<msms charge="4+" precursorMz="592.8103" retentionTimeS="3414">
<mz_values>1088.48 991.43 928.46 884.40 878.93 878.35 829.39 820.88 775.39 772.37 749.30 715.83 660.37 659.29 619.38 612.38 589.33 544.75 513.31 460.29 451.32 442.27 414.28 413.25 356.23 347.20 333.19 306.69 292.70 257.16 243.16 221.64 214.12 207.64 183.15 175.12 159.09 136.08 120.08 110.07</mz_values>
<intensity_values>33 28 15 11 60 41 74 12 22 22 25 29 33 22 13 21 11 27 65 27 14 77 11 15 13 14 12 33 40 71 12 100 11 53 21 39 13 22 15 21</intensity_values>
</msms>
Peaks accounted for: 175.12 -> y_1 +R, 347.20 -> y_3 +AT, 460.29 -> y_4 +L, 589.33 -> y_5 +E, 660.37 -> y_6 +A, 775.39 -> y_7 +D, 659.29 -> y_11++, 715.83 -> y_12++ +I, 772.37 -> y_13++ +L, 829.39 -> y_14++ +N, 878.93 -> y_15++ +V, 928.46 -> y_16++ +V, 442.27 -> b_1 +(tmtpro)-H, 221.64 -> b_1++, 513.31 -> b_2 +A, 257.16 -> b_2++, 612.38 -> b_3 +V, 306.69 -> b_3++, 356.23 -> b_4++ +V, 413.25 -> b_5++ +N, 820.88 -> y_14-NH3++, 414.28 -> a_1, 214.12 -> int VN, 110.07 -> imm. H, 136.08 -> imm. Y
Interpretation: (tmtpro)-HAVVNLINYQDDAELATR and a sodium ion in place of a proton (+21.982 Da), position not fixed by the fragments
Confidence in the match: fairly high
Neutral mass: 2367.212 Da

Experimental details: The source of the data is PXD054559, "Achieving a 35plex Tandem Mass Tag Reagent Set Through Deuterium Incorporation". The origin of the sample is Homo sapiens. Sample conditions: material: cells. The sample was digested using trypsin. Frag. method: HCD.